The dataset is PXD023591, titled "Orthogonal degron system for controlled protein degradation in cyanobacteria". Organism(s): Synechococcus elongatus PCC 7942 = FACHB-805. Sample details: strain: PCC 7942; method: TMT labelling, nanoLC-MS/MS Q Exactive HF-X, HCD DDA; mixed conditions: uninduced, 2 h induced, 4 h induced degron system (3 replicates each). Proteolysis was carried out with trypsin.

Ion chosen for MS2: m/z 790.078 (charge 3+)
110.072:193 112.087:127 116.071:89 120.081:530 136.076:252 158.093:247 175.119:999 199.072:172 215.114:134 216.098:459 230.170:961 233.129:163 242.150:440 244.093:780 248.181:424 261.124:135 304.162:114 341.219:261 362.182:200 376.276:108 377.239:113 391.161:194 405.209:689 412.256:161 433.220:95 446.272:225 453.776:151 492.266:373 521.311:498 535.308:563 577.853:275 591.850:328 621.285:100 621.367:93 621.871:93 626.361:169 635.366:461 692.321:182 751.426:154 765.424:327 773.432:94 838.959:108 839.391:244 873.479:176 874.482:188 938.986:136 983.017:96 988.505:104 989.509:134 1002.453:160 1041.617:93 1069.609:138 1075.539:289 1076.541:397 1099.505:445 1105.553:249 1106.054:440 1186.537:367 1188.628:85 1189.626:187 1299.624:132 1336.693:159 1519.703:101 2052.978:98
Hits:
1. [TMT6plex]-FDK[TMT6plex]GYISPYFATDTER [99%]
Mods: a TMT 6/10/11-plex tag on the N-terminus and a TMT 6/10/11-plex tag on K3
Molecular formula: C104[13C]8H164N22[15N]2O32
Calculated mass: 2367.2153 Da
Cleavages seen: 14 of 15
Observed mass: 2367.212 Da
Order not shown by the fragments: T12-D13
Peak labels: 175.119 (y1), 304.162 (y2), 405.209 (y3), 621.285 (y5), 692.321 (y6), 839.391 (y7), 1002.453 (y8), 1099.505 (y9), 1186.537 (y10), 1299.624 (y11), 1519.703 (y13), 938.986 (y14++), 377.239 (b1), 492.266 (b2), 453.776 (b4++), 1069.609 (b5), 535.308 (b5++), 591.850 (b6++), 635.366 (b7++), 765.424 (b9++), 838.959 (b10++), 874.482 (b11++), 158.093 (y1-NH3), 626.361 (b7-H2O++), 1041.617 (a5), 233.129 (internal PY-CO), 261.124 (internal PY), 112.087 (imm R-NH3), 120.081 (imm F), 136.076 (imm Y), 230.170 (intact tag)